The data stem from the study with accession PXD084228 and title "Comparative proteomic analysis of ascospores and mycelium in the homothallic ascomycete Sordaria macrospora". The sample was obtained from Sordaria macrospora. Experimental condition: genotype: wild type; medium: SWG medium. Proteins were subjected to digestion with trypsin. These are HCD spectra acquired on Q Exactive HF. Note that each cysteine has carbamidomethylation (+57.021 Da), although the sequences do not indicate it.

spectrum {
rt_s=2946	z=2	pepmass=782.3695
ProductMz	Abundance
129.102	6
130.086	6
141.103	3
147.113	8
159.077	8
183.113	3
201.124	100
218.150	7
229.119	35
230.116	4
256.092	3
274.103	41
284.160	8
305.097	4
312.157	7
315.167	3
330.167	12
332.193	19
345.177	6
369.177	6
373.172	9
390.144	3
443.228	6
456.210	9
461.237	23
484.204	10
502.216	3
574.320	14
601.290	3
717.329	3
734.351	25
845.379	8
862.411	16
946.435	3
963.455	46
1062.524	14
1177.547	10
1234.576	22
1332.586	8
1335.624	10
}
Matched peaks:
| m/z | ion |
|---|---|
| 201.12 | a2 |
| 963.46 | y8 |
| 274.10 | int(TGD) |
| 229.12 | b2 |
| 734.35 | y6 |
| 461.24 | y4 |
| 1234.58 | y11 |
| 332.19 | y3 |
| 862.41 | y7 |
| 1062.52 | y9 |
| 574.32 | y5 |
| 330.17 | b3 |
| 1335.62 | y12 |
| 484.20 | b5-18 |
| 1177.55 | y10 |
| 373.17 | int(TGDV) |
| 845.38 | y7-17 |
| 159.08 | int(TG) |
| 147.11 | y1 |
| 218.15 | y2 |
| 312.16 | b3-18 |
| 369.18 | b4-18 |
| 443.23 | y4-18 |
| 129.10 | y1-18 |
| 130.09 | y1-17 |
| 230.12 | int(TQ) |
| 256.09 | int(TGD-18) |
| 390.14 | int(TQC) |
| 315.17 | y3-17 |
| 502.22 | b5 |
| 946.44 | y8-17 |
| 717.33 | y6-17 |
| 601.29 | b6 |
Proposed peptides:
* DLTGDVTQCIENAK: 99%
PTMs: only the fixed ones | Chemical formula: C63H106N18O26S | Explained intensity: 92% | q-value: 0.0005